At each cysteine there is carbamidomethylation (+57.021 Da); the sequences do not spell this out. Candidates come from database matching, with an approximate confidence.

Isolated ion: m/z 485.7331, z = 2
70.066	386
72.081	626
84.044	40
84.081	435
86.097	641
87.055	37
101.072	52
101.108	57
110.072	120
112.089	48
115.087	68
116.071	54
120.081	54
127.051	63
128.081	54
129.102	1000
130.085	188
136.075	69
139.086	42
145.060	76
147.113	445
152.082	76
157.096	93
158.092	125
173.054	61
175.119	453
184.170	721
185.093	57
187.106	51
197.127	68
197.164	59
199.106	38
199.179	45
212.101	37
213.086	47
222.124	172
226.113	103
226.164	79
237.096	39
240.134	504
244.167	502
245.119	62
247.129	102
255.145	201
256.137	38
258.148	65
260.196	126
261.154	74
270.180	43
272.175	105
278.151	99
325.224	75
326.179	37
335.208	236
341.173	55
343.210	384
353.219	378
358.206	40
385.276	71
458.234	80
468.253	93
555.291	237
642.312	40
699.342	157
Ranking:
#1 GDVGSPDAPR (secure, 99%)
Modifications: none
Elemental formula: C39H63N13O16
Error: +0.1 ppm
Share of listed intensity explained: 29%
Neutral mass: 969.452 Da
Interpreted peaks: imm. V 72.08 | y1 175.12 | imm. P 70.07 | y3 343.21 | y5 555.29 | y2-17 255.15 | y7 699.34 | y1-17 158.09 | y2 272.18 | y5(2+) 278.15 | y4 458.23 | a2 145.06 | b2 173.05 | y7-18(2+) 341.17 | y6 642.31 | y3-17 326.18

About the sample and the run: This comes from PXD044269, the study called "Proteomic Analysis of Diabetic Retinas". The sample material stems from Mus musculus. The sample: strain: C57BL/6J; material: retina; extract: global proteome (no glycan enrichment). The enzyme used for digestion was trypsin. Instrument = LTQ Orbitrap Velos; fragmentation = HCD.